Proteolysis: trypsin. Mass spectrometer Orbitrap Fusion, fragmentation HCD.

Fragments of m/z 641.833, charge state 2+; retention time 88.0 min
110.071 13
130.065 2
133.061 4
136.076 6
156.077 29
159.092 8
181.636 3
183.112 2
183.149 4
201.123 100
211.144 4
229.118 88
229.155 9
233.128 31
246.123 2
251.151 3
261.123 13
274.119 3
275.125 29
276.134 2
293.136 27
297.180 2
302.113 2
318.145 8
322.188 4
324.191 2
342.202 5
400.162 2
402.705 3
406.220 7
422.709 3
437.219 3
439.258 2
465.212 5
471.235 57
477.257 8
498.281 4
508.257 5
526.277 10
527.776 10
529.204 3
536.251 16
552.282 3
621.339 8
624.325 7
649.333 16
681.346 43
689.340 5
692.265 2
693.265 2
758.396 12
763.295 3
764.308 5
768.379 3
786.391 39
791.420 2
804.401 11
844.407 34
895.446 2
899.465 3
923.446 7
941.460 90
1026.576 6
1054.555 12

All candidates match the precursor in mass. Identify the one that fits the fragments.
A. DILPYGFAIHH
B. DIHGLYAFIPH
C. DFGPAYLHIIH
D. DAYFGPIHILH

Best fit: A

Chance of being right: 99%
Interpreted peaks: a2 at 201.12, y8 at 941.46, b2 at 229.12, y8(2+) at 471.24, y6 at 681.35, y7 at 844.41, int(PY-CO) at 233.13, y1 at 156.08, y2-H2O at 275.13, y2 at 293.14, int(PYGFAI) at 649.33, int(PYGFA) at 536.25, immonium H at 110.07, int(PY) at 261.12, y9 at 1054.56, y9(2+) at 527.78, y4 at 477.26, int(PYG) at 318.15, y3 at 406.22, y5 at 624.33, immonium Y at 136.08, b3 at 342.20, int(PYGF) at 465.21, int(AIH) at 322.19, int(LP) at 211.14, int(LP-CO) at 183.15, y7(2+) at 422.71, int(IH) at 251.15, int(GFA) at 276.13, b3-H2O at 324.19, b4 at 439.26